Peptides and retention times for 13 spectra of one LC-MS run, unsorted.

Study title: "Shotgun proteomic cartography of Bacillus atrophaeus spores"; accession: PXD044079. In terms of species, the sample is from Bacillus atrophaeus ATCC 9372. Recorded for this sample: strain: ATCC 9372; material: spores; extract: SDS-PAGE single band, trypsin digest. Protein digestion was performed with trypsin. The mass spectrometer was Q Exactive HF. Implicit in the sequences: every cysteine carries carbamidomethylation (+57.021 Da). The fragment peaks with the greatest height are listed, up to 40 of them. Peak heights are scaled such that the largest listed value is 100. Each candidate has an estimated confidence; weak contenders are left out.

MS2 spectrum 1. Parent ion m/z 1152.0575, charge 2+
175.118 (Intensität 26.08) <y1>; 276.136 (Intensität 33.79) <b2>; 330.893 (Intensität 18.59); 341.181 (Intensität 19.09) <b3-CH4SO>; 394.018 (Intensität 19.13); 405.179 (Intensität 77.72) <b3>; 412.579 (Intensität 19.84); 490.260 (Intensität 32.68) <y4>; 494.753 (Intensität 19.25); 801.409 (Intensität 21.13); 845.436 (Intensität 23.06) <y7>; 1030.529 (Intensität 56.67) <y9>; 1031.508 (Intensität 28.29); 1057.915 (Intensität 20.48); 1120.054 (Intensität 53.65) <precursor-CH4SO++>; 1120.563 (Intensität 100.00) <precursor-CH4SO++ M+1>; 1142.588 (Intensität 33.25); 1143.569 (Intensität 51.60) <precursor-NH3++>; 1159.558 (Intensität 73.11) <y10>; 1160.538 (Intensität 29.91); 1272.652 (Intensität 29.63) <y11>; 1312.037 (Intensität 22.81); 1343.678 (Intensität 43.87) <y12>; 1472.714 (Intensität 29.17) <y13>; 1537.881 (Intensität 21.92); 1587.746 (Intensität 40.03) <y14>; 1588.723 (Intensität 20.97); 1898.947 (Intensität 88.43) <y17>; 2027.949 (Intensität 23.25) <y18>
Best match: M[+15.9949]KEPTLDEAIEGQQQVTVDR (confidence 0.90)
tR = 72.8 min

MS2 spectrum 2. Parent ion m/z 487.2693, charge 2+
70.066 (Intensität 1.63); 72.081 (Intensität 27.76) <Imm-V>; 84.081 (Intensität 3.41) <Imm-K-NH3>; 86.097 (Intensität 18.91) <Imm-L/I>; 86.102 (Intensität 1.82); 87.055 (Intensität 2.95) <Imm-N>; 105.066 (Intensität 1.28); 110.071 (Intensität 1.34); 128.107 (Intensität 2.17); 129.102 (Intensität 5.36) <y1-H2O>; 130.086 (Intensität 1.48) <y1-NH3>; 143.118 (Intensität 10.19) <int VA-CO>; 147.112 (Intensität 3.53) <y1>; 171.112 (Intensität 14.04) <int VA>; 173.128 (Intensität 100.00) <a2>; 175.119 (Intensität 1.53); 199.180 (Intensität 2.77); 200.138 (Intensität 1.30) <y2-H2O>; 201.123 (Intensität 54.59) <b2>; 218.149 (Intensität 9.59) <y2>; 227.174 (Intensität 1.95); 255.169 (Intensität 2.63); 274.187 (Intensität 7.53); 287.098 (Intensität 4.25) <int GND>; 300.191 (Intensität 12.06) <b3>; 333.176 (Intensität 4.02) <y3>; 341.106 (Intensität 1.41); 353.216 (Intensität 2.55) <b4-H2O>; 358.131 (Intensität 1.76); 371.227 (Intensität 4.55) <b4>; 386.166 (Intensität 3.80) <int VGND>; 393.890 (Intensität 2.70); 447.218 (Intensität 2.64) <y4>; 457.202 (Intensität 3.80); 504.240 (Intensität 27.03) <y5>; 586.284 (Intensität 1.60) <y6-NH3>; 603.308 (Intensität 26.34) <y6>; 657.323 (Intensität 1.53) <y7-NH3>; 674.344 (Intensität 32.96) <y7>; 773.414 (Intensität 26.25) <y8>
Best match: SIVAVGNDAK (confidence 0.99)
tR = 38.9 min

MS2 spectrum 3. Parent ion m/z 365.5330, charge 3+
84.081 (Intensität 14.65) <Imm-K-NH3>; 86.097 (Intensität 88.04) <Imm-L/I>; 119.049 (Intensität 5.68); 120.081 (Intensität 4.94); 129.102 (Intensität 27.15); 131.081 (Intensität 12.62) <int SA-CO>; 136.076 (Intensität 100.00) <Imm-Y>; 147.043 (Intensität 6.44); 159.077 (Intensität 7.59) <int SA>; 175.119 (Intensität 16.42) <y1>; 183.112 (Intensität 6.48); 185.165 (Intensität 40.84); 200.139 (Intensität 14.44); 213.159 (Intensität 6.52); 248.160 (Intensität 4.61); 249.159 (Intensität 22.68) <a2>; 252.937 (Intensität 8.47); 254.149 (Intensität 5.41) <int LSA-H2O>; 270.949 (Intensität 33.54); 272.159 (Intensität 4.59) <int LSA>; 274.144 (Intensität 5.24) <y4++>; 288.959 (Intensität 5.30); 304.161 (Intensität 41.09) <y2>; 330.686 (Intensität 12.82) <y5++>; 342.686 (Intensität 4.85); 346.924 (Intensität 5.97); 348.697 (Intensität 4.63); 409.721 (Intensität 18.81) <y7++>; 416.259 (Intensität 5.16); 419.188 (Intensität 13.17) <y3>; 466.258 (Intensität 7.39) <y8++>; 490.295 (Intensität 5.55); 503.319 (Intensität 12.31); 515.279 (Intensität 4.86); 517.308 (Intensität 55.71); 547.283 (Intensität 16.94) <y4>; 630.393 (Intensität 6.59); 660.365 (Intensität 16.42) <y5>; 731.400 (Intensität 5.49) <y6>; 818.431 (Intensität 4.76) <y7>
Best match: YLSALKDER (confidence 0.99)
tR = 36.0 min

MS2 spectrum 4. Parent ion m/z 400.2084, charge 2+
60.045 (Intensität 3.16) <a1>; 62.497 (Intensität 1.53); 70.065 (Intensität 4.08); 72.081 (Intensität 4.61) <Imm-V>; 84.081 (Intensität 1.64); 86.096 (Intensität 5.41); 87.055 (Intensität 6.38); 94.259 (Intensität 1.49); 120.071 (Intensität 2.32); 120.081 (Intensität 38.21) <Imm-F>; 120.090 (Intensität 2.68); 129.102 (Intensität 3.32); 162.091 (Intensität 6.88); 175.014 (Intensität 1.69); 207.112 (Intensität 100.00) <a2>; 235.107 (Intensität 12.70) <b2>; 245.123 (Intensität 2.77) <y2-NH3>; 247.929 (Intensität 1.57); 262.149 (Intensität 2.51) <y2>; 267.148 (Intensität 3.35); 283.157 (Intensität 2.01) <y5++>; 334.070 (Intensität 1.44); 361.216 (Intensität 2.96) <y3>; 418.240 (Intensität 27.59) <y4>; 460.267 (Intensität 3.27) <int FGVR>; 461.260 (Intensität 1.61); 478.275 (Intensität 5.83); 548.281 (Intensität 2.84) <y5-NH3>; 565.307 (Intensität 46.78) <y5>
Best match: SFFGVRS (confidence 0.99)
tR = 65.8 min

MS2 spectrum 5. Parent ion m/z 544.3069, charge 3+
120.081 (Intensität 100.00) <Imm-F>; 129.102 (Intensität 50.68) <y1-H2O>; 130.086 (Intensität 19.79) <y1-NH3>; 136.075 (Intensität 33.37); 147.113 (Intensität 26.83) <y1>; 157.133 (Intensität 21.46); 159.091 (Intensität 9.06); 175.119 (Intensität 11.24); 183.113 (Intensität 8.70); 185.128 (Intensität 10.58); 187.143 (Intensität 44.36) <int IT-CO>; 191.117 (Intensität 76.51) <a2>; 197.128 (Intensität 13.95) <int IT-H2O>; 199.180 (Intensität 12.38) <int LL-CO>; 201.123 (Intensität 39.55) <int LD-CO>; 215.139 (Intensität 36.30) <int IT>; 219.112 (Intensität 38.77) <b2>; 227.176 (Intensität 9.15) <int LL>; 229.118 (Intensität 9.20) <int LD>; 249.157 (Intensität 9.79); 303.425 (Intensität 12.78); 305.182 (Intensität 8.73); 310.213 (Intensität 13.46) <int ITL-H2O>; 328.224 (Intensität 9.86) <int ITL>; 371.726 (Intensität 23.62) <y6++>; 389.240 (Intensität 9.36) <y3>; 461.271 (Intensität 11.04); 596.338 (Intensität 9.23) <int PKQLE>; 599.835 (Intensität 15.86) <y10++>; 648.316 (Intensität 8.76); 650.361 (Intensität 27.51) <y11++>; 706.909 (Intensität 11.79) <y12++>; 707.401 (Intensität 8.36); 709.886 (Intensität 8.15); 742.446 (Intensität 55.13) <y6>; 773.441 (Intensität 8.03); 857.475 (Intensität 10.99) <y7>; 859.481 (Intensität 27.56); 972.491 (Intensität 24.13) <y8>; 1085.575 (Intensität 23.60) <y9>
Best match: AFITLLDDPKQLEK (confidence 0.99)
tR = 98.2 min

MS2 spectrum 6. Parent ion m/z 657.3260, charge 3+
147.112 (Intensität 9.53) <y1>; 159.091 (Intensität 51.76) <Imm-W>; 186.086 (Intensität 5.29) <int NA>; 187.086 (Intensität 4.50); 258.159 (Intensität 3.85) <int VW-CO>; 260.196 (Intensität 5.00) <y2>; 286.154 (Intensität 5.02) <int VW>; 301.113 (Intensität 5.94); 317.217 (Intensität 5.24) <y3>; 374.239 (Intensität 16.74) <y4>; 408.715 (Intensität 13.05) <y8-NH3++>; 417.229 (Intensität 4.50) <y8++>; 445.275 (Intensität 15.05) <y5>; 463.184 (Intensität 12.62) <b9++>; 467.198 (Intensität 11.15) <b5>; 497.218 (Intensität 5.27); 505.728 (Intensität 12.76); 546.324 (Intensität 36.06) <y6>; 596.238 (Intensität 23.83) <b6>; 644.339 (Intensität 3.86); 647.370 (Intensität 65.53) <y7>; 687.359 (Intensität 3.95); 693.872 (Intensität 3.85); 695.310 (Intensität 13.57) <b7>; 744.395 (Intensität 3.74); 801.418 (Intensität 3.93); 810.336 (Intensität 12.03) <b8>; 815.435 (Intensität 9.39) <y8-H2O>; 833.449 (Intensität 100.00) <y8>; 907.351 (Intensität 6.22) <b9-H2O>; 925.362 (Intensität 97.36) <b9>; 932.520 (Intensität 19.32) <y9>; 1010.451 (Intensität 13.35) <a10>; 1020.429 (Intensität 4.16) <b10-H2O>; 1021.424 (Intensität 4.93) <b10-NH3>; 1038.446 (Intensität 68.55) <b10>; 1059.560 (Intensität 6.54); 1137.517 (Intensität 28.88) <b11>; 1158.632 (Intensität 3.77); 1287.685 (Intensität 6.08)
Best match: SGNAHEVDDIVWTTAGGIK (confidence 0.99)
tR = 88.2 min

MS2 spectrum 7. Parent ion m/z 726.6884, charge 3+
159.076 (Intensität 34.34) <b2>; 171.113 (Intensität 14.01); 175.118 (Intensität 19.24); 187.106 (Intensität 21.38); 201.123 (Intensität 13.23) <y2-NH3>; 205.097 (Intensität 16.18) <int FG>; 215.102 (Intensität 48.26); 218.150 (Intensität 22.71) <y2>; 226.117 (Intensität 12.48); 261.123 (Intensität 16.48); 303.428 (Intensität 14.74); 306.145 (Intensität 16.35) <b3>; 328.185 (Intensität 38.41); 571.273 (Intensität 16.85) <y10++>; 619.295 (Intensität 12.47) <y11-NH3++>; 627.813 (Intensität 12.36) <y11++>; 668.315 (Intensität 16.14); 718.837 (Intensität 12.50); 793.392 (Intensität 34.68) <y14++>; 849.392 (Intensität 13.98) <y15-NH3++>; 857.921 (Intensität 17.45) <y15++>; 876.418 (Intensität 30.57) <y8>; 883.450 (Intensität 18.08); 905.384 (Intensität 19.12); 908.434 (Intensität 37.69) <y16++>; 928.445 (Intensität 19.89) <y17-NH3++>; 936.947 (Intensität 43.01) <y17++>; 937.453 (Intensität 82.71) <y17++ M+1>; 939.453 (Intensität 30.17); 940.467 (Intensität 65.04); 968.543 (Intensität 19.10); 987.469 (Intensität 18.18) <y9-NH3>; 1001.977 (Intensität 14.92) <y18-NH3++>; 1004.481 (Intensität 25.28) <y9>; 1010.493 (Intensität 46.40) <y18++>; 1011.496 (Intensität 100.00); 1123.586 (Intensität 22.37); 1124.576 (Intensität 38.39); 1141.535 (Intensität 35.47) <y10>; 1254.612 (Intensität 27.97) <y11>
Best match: SAFGTEMSILHQASEEELAK (confidence 0.90)
tR = 103.2 min

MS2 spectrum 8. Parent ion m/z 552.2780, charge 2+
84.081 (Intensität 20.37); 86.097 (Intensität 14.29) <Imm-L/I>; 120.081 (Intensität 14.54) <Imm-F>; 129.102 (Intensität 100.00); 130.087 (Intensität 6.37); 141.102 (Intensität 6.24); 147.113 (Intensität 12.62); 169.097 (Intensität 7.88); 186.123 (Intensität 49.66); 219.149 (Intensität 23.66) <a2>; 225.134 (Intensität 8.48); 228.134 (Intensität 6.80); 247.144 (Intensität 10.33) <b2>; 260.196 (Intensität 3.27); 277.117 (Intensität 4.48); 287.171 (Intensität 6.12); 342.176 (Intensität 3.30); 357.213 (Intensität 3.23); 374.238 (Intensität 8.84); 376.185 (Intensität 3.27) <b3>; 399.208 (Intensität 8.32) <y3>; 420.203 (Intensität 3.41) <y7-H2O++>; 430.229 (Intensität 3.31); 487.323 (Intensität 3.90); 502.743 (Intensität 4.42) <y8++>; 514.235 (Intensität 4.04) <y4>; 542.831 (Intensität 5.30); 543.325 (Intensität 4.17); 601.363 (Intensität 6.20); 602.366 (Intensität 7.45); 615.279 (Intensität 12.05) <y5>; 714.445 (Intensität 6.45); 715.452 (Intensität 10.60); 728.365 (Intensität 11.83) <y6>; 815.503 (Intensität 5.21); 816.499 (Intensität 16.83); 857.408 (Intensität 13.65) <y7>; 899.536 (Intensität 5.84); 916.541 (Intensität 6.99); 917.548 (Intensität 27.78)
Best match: VFELTDHSR (confidence 0.99)
Probably mixed in: GKTTLNINIK [z=2] - 147.11: y1 | 186.12: b2 | 260.20: y2 | 287.17: b3 | 374.24: y3 | 487.32: y4 | 601.36: y5 | 714.45: y6 | 916.54: y8
tR = 44.8 min

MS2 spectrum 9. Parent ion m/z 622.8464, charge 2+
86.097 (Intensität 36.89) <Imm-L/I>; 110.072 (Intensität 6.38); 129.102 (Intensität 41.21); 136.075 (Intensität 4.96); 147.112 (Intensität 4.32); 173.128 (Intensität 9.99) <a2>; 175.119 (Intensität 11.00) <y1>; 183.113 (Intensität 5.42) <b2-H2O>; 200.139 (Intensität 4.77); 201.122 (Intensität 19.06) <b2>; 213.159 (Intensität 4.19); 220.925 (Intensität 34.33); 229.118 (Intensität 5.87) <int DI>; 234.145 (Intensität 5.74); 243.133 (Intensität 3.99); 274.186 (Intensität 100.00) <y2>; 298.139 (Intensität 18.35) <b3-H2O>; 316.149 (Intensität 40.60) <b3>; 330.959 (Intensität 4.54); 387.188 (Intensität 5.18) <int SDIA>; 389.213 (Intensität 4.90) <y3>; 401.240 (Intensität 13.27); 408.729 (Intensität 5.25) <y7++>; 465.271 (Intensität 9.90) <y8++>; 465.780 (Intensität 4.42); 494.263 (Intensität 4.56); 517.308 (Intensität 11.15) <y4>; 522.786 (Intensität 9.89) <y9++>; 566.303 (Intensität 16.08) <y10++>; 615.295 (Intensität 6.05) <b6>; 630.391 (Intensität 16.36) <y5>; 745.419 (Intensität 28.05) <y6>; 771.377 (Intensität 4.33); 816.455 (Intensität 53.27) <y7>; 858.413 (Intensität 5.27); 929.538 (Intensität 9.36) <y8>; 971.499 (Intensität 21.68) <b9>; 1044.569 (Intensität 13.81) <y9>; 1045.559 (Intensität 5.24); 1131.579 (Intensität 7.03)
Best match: LSDIADIKDVR (confidence 0.99)
tR = 61.2 min

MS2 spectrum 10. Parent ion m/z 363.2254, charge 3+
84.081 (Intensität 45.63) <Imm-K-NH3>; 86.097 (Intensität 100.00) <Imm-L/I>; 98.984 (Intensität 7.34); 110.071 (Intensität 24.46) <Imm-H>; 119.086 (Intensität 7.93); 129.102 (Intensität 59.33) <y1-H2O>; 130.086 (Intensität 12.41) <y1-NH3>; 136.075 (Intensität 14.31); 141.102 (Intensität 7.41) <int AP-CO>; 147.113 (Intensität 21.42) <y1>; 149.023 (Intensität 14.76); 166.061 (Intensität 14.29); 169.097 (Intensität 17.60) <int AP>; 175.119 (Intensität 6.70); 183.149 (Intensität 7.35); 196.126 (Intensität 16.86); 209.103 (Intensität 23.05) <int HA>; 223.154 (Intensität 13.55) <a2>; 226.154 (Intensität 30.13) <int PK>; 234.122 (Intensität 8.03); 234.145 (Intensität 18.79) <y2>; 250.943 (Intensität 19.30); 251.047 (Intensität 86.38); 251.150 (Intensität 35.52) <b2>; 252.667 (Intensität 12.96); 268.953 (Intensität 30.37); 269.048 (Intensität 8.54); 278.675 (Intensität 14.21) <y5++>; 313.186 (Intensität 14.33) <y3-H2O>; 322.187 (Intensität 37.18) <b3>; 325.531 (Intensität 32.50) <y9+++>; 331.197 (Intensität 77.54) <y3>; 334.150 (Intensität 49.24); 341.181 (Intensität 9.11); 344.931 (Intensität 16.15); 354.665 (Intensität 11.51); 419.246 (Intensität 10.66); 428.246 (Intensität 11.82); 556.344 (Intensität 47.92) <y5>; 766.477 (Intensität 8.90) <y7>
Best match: LHAPIPKPSK (confidence 0.99)
tR = 26.0 min

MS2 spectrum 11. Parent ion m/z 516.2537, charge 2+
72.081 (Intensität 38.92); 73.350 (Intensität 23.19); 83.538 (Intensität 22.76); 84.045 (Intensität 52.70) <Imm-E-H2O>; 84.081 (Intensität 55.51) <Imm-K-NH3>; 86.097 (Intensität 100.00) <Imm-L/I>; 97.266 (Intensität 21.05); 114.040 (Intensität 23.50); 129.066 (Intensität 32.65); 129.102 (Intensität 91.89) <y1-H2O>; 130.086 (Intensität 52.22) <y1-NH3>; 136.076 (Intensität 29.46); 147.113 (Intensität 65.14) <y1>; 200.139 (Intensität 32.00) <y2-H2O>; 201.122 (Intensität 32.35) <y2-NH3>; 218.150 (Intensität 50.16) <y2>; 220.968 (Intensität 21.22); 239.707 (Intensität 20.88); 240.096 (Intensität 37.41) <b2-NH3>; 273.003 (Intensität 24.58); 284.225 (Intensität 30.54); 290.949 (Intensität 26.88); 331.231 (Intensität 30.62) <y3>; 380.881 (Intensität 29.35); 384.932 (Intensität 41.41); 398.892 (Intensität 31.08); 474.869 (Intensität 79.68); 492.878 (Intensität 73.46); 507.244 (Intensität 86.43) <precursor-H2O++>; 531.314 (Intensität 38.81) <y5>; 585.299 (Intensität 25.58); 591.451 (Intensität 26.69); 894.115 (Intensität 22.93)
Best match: QQDEAELAK (confidence 0.99)
tR = 23.5 min

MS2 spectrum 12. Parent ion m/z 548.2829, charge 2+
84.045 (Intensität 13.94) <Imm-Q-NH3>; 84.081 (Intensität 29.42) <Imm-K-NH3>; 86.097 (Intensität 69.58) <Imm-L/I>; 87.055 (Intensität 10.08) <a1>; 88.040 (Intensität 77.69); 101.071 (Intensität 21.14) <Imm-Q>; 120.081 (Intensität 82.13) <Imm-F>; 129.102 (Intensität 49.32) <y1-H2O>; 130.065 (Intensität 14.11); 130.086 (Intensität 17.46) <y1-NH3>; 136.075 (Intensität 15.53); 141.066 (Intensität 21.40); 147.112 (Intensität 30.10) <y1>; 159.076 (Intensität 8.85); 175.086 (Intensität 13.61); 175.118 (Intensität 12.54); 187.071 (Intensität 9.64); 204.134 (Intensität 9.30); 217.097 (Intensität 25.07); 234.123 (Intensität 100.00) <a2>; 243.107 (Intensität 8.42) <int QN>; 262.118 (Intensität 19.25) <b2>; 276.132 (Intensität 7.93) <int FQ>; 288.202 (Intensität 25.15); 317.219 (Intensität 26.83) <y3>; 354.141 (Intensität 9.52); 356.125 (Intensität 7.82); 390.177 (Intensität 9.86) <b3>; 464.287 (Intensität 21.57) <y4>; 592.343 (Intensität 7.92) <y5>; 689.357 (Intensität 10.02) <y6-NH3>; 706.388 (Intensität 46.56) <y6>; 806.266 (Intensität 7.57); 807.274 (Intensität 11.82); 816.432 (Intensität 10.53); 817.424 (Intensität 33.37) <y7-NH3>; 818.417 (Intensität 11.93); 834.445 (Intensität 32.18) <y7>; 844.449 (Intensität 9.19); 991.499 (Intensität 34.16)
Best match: NFQNQFGLK (confidence 0.99)
tR = 70.5 min

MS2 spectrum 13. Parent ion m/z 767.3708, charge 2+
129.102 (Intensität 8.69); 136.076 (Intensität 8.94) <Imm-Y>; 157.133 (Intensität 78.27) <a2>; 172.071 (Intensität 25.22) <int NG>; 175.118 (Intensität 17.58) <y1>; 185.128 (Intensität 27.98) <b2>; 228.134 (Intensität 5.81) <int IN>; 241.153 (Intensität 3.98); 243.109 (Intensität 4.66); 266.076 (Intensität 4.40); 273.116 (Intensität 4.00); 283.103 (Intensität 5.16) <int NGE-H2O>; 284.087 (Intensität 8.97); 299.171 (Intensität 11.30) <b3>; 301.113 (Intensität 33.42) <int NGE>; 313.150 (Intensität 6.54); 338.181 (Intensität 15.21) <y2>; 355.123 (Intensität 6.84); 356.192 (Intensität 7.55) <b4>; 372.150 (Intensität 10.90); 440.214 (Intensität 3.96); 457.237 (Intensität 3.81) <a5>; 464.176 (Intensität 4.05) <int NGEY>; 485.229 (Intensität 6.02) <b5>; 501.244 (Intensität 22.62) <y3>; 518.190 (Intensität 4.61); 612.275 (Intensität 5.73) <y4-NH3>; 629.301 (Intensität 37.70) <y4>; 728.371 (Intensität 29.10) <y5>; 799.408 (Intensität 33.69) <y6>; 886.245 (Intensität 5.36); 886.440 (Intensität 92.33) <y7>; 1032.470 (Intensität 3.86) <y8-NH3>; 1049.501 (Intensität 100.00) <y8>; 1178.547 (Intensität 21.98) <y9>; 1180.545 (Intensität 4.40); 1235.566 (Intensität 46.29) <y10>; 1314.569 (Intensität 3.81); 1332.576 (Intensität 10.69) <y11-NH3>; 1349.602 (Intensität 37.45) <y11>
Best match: AINGEYSAVQYYR (confidence 0.99)
tR = 70.0 min